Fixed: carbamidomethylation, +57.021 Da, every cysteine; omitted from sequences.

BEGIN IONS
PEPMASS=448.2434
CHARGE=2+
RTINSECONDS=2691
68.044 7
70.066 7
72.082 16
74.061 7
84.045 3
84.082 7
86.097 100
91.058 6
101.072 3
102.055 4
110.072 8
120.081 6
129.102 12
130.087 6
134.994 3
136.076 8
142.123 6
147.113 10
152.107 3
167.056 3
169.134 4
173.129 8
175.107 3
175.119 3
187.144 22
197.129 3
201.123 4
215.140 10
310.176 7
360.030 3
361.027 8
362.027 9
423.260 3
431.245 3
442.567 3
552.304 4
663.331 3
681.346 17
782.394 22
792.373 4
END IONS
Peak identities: 74.061 (imm. T), 84.045 (imm. E-H2O), 84.082 (imm. K-NH3), 86.097 (imm. L/I), 102.055 (imm. E), 129.102 (y1-H2O), 130.087 (y1-NH3), 136.076 (imm. Y), 147.113 (y1), 187.144 (a2), 197.129 (b2-H2O), 215.140 (b2), 310.176 (y2), 423.260 (y3), 552.304 (y4), 663.331 (y5-H2O), 681.346 (y5), 782.394 (y6)
Peptide candidates:
  LTEELYK 85%
  none of these 15%
Mods: none; Theoretical neutral mass: 894.4698 Da; Cleavages seen: 6 of 6; Observed mass: 894.472 Da

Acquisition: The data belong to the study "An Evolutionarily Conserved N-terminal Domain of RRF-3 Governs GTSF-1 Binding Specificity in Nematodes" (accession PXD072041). Species listed for the study: Caenorhabditis briggsae and Pristionchus pacificus. Proteins were cut into peptides with trypsin. Which instrument and fragmentation? Q Exactive Plus and HCD.